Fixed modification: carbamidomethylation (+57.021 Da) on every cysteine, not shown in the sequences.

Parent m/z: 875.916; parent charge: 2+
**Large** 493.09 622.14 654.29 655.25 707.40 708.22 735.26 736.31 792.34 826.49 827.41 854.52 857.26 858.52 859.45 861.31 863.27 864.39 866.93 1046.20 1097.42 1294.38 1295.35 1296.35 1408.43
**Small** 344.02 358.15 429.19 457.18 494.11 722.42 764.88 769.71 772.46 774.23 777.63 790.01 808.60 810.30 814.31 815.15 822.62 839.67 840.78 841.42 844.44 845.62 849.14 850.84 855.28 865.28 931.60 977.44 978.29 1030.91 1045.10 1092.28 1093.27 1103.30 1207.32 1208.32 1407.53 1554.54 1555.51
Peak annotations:
m/z 493.09: y4
m/z 622.14: y5
m/z 735.26: y6
m/z 977.44: y8
m/z 1092.28: y9
m/z 1207.32: y10
m/z 1294.38: y11
m/z 1407.53: y12
m/z 1554.54: y13
m/z 826.49: y14++
m/z 344.02: b3
m/z 457.18: b4
m/z 774.23: b7
m/z 429.19: a4
m/z 866.93: precursor-H2O++
m/z 978.29: y8 isotope
m/z 1295.35: y11 isotope
m/z 1555.51: y13 isotope
Candidates, best first:
1. VPFISDDLELECEGK (confidence 70%)
2. VPFISDDLEIECEGK (confidence 30%)
Measured neutral mass: 1749.817 Da

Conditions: Digestion enzyme: trypsin. Fragmentation mode: CID. Fragment masses are of low resolution, good to about 0.5 m/z.